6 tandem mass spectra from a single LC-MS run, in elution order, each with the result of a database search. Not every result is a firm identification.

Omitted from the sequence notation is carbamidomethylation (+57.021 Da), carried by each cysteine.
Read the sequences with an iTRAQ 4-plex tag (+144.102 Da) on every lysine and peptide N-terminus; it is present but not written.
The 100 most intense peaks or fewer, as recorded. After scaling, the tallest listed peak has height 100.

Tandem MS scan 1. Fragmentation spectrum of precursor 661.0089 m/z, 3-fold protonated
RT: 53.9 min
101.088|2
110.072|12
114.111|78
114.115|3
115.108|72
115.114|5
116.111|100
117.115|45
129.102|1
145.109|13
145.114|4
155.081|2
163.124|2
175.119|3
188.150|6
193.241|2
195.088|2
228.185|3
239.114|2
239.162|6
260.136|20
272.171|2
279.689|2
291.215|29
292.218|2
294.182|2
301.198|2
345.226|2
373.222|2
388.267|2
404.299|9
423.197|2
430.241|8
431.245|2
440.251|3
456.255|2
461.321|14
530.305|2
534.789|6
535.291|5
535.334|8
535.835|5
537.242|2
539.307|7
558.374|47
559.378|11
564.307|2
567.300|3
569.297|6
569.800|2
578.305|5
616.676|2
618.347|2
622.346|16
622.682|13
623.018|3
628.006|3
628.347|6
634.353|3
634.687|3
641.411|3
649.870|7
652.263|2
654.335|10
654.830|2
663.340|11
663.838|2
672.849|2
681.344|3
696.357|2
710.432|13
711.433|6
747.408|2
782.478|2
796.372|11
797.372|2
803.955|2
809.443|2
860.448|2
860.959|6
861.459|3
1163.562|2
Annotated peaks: 291.215: y1 +K | 404.299: y2 +L | 461.321: y3 +G | 558.374: y4 +P | 279.689: y4²⁺ | 260.136: b1 +D | 373.222: b2 +L | 430.241: b3 +G | 567.300: b4 +H | 681.344: b5 +N | 796.372: b6 +D | 534.789: b7²⁺ +K | 578.305: b8²⁺ +S | 641.411: y5-H3PO4 | 663.340: b5-H2O | 569.297: b8-H2O²⁺ | 345.226: a2 | 539.307: a4 | 628.347: p-H3PO4³⁺ | 155.081: internal PG | 195.088: internal GH | 110.072: immonium H | 145.109: intact tag | 114.111: reporter | 114.115: reporter | 115.108: reporter | 115.114: reporter | 116.111: reporter | 117.115: reporter | 292.218: y1+i | 431.245: b3+i | 535.291: b7²⁺+i | 559.378: y4+i | 569.800: b8-H2O²⁺+i | 797.372: b6+i
ID: DLGHNDKSST[Phospho]PGLK
Probability correct: 0.90
Runners-up: DLGHNDKSS[Phospho]TPGLK - 0.05
The doubt is over which residue is modified.

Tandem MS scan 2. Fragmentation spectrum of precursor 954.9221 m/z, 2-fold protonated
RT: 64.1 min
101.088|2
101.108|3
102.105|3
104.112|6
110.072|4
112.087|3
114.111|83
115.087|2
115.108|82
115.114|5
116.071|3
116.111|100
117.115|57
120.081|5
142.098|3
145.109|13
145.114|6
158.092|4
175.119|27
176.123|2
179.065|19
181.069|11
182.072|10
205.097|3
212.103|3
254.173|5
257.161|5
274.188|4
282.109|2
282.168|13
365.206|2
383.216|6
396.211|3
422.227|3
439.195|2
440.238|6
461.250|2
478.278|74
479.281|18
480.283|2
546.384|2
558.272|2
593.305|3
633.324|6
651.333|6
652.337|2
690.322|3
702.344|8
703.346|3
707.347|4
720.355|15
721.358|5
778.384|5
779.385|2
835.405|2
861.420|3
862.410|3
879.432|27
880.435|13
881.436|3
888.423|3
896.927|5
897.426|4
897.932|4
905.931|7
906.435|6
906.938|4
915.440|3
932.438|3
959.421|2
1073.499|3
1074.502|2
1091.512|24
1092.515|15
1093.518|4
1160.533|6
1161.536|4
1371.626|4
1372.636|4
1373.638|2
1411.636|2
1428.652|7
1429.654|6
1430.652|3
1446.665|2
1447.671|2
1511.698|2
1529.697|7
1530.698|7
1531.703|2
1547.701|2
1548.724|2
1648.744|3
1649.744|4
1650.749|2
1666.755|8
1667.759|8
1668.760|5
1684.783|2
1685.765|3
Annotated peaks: 175.119: y1 +R | 274.188: y2 +V | 478.278: y4 +GF | 593.305: y5 +D | 707.347: y6 +N | 778.384: y7 +A | 879.432: y8 +T | 1091.512: y10 +PD | 282.168: b1 +H | 383.216: b2 +T | 440.238: b3 +G | 651.333: b5 +PN | 158.092: y1-NH3 | 257.161: y2-NH3 | 461.250: y4-NH3 | 690.322: y6-NH3 | 861.420: y8-H2O | 862.410: y8-NH3 | 1073.499: y10-H2O | 1160.533: y11-H3PO4 | 1371.626: y13-H3PO4 | 1428.652: y14-H3PO4 | 1529.697: y15-H3PO4 | 365.206: b2-H2O | 422.227: b3-H2O | 633.324: b5-H2O | 720.355: b6-H3PO4 | 932.438: b8-H3PO4 | 254.173: a1 | 905.931: p-H3PO4²⁺ | 205.097: internal GF | 212.103: internal PN | 110.072: immonium H | 112.087: immonium R-NH3 | 120.081: immonium F | 145.109: intact tag | 114.111: reporter | 115.108: reporter | 115.114: reporter | 116.111: reporter | 117.115: reporter | 176.123: y1+i | 479.281: y4+i | 480.283: y4+2i | 652.337: b5+i | 721.358: b6-H3PO4+i | 779.385: y7+i | 880.435: y8+i | 881.436: y8+2i | 906.435: p-H3PO4²⁺+i | 906.938: p-H3PO4²⁺+2i | 1074.502: y10-H2O+i | 1092.515: y10+i | 1093.518: y10+2i | 1161.536: y11-H3PO4+i | 1372.636: y13-H3PO4+i | 1373.638: y13-H3PO4+2i | 1429.654: y14-H3PO4+i | 1430.652: y14-H3PO4+2i | 1530.698: y15-H3PO4+i | 1531.703: y15-H3PO4+2i
ID: HTGPNS[Phospho]PDTANDGFVR
Probability correct: 0.99
Runners-up: -

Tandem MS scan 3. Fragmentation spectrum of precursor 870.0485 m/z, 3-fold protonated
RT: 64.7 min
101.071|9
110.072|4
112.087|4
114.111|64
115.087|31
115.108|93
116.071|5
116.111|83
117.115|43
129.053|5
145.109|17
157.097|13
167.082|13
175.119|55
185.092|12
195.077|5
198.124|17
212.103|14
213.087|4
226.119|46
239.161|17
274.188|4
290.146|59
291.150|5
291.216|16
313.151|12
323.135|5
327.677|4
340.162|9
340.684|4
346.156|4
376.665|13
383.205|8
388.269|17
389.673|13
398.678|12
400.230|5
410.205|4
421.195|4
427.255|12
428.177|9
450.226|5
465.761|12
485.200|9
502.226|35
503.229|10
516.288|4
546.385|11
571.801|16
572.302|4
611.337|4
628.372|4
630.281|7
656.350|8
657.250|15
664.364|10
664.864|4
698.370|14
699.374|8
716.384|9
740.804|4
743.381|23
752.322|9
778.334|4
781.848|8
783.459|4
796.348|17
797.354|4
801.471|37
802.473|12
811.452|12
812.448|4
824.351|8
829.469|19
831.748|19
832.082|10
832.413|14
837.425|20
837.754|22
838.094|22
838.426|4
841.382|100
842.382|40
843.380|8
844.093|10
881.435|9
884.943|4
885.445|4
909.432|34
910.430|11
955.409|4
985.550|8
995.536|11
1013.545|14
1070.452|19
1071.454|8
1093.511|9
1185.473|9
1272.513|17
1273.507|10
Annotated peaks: 175.119: y1 +R | 290.146: y2 +D | 502.226: y4 +PD | 630.281: y5 +Q | 841.382: y7 +PN | 421.195: y7²⁺ | 1070.452: y10 +GGD | 1185.473: y11 +D | 1272.513: y12 +S | 485.200: y4-NH3 | 824.351: y7-NH3 | 740.804: y14-NH3²⁺ | 427.255: b3-H3PO4 | 716.384: b6-H3PO4 | 796.348: b6-H2O | 398.678: b6-H2O²⁺ | 829.469: b7-H3PO4 | 909.432: b7-H2O | 1013.545: b9-H3PO4 | 1093.511: b9-H2O | 157.097: internal PS-CO | 167.082: internal PS-H2O | 185.092: internal PS | 198.124: internal PQ-CO | 212.103: internal PN | 213.087: internal DP | 226.119: internal PQ | 313.151: internal SPQ | 340.162: internal PNQ | 410.205: internal PSPQ | 428.177: internal PQSD | 101.071: immonium Q | 112.087: immonium R-NH3 | 145.109: intact tag | 114.111: reporter | 115.108: reporter | 116.111: reporter | 117.115: reporter | 291.150: y2+i | 503.229: y4+i | 797.354: b6-H2O+i | 842.382: y7+i | 843.380: y7+2i | 910.430: b7-H2O+i | 1071.454: y10+i | 1273.507: y12+i
ID: RGS[Phospho]TTSIPSPQSDGGDPNQPDDR
Probability correct: 0.65
Runners-up: RGST[Phospho]TSIPSPQSDGGDPNQPDDR - 0.20; RGSTT[Phospho]SIPSPQSDGGDPNQPDDR - 0.15
The doubt is over which residue is modified.

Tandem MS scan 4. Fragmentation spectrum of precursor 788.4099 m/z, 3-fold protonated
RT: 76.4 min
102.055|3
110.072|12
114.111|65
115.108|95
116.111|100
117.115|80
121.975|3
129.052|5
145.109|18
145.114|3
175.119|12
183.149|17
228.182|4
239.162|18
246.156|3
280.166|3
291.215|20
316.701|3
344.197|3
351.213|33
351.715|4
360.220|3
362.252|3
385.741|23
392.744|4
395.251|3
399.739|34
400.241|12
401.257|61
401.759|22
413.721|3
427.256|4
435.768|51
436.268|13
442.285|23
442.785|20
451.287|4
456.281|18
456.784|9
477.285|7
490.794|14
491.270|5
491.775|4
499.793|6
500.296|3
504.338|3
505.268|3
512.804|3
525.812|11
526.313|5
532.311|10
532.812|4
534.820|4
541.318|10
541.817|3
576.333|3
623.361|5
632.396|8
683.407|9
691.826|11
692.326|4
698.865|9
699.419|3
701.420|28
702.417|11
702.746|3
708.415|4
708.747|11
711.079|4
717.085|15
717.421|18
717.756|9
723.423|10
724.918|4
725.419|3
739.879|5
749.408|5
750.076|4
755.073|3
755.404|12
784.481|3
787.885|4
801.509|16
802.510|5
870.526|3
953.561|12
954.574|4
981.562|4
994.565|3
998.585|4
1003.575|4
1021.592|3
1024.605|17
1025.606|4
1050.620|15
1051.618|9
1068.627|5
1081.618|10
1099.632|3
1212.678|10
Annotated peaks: 291.215: y1 +K | 801.509: y6 | 401.257: y6²⁺ | 504.338: b2 +SK | 632.396: b3 +Q | 316.701: b3²⁺ | 505.268: b6²⁺ +S[Phospho]PI | 784.481: y6-NH3 | 392.744: y6-NH3²⁺ | 870.526: y7-H3PO4 | 435.768: y7-H3PO4²⁺ | 1068.627: y9-H3PO4 | 534.820: y9-H3PO4²⁺ | 701.420: b4-H3PO4 | 351.213: b4-H3PO4²⁺ | 399.739: b5-H3PO4²⁺ | 456.281: b6-H3PO4²⁺ | 998.585: b7-H3PO4 | 499.793: b7-H3PO4²⁺ | 1099.632: b8-H3PO4 | 145.109: intact tag | 114.111: reporter | 115.108: reporter | 116.111: reporter | 117.115: reporter | 351.715: b4-H3PO4²⁺+i | 400.241: b5-H3PO4²⁺+i | 401.759: y6²⁺+i | 436.268: y7-H3PO4²⁺+i | 456.784: b6-H3PO4²⁺+i | 500.296: b7-H3PO4²⁺+i | 702.417: b4-H3PO4+i | 802.510: y6+i
ID: SKQS[Phospho]PISTPTS[Phospho]PGSLRK
Probability correct: 0.98
Runners-up: -

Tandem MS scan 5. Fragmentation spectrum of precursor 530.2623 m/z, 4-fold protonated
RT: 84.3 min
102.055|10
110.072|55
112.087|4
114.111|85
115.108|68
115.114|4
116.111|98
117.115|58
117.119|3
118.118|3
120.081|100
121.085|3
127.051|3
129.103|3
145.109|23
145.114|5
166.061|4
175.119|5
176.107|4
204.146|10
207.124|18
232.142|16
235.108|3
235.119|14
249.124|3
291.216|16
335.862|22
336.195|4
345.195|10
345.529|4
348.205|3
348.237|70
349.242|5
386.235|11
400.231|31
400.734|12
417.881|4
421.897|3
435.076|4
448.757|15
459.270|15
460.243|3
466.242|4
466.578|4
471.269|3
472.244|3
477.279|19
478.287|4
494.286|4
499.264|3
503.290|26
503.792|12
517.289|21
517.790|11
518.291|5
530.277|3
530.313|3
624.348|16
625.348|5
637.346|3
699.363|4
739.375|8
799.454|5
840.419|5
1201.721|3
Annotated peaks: 291.216: y1 +K | 348.237: y2 +G | 477.279: y3 +E | 624.348: y4 +F | 739.375: y5 +D | 840.419: y6 +T | 232.142: b1 +S | 459.270: y3-H2O | 799.454: b5-H3PO4 | 400.231: b5-H3PO4²⁺ | 448.757: b6-H3PO4²⁺ | 517.289: b7-H3PO4²⁺ | 204.146: a1 | 207.124: internal PH-CO | 235.119: internal PH | 249.124: internal FT | 102.055: immonium E | 110.072: immonium H | 120.081: immonium F | 145.109: intact tag | 114.111: reporter | 115.108: reporter | 115.114: reporter | 116.111: reporter | 117.115: reporter | 117.119: reporter | 118.118: reporter+i | 121.085: immonium F+i | 349.242: y2+i | 400.734: b5-H3PO4²⁺+i | 478.287: y3+i | 517.790: b7-H3PO4²⁺+i | 518.291: b7-H3PO4²⁺+2i | 625.348: y4+i
ID: SPS[Phospho]KEPHFTDFEGK
Probability correct: 0.85
Runners-up: S[Phospho]PSKEPHFTDFEGK - 0.15
The doubt is over which residue is modified.

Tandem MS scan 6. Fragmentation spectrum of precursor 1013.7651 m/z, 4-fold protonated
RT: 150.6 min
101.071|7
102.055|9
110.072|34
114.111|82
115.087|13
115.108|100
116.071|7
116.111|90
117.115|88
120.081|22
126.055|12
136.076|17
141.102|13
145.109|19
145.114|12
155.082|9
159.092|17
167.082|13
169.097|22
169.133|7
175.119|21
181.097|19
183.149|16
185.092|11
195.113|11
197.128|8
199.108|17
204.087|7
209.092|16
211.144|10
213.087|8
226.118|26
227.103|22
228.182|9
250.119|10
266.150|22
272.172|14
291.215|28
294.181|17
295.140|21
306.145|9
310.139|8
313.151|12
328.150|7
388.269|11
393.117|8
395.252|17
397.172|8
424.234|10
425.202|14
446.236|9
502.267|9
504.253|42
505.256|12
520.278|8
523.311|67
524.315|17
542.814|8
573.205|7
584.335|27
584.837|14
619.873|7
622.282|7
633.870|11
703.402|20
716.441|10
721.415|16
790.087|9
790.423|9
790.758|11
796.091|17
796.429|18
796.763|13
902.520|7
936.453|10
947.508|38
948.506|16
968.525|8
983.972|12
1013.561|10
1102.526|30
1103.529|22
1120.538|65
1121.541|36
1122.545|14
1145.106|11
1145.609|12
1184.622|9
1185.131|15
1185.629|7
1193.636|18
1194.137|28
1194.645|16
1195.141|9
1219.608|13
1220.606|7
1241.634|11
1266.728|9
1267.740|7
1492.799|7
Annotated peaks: 175.119: y1 +R | 504.253: y4 +TNN | 310.139: y5²⁺ +D | 936.453: y8 +GLF | 1120.538: y10 +PS | 1219.608: y11 +V | 1145.106: y20²⁺ | 1193.636: y21²⁺ +P | 796.091: y21³⁺ | 395.252: b2 +HL | 523.311: b3 +Q | 721.415: b5 +PT | 947.508: b7 +PE | 1102.526: y10-H2O | 1184.622: y21-H2O²⁺ | 1185.131: y21-NH3²⁺ | 703.402: b5-H2O | 1241.634: b10-H3PO4 | 141.102: internal PA-CO | 167.082: internal PS-H2O | 169.097: internal PA | 169.133: internal VP-CO | 181.097: internal PT-H2O | 185.092: internal PS | 195.113: internal PP | 197.128: internal VP | 199.108: internal PT | 209.092: internal PE-H2O | 226.118: internal QP | 227.103: internal PE | 266.150: internal PPA | 328.150: internal TPE | 393.117: internal PQS[Phospho] | 425.202: internal PTPE | 502.267: internal PSGLF | 101.071: immonium Q | 102.055: immonium E | 110.072: immonium H | 120.081: immonium F | 159.092: immonium W | 145.109: intact tag | 114.111: reporter | 115.108: reporter | 116.111: reporter | 117.115: reporter | 505.256: y4+i | 524.315: b3+i | 796.429: y21³⁺+i | 796.763: y21³⁺+2i | 948.506: b7+i | 1103.529: y10-H2O+i | 1121.541: y10+i | 1122.545: y10+2i | 1145.609: y20²⁺+i | 1185.629: y21-NH3²⁺+i | 1194.137: y21²⁺+i | 1194.645: y21²⁺+2i | 1195.141: y21²⁺+3i | 1220.606: y11+i
ID: HLQPTPEPQS[Phospho]PTEPPAWGSSIVKVPSGLFDTNNR
Probability correct: 0.90
Runners-up: -

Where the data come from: The sample is from Mus musculus. Sample conditions: material: primary astrocytes; extract: singly phosphorylated peptides; fraction: 2. Digestion of the proteins employed trypsin. Spectra from Q Exactive.